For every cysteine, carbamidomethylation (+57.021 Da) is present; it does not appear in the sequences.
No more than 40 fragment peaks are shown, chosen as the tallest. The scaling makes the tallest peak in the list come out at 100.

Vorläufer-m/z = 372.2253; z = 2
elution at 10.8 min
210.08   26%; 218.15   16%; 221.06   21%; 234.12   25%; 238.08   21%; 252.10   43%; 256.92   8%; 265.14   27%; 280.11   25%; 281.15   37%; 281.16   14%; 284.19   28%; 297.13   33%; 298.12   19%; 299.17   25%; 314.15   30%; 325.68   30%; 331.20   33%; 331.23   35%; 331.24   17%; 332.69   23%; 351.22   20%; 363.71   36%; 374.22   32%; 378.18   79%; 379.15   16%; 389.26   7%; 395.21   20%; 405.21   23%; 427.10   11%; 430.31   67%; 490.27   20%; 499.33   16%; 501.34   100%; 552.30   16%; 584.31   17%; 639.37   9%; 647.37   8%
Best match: NQAVIAK - good
Error: +3.1 ppm; Cleavages seen: 4 of 6; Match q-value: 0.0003; Species: Caulobacter vibrioides; Precursor neutral mass: 742.436 Da
Assigned peaks:
501.34: y5
430.31: y4
363.71: precursor-NH3 2+
331.23: y3
314.15: b3
284.19: int. AVI
299.17: int. QAV
218.15: y2

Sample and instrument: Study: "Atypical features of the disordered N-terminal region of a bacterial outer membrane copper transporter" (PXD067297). The sample was obtained from Caulobacter vibrioides NA1000. Sample details: strain: NA1000; medium: PYE. The protease used was trypsin. Run on timsTOF Pro.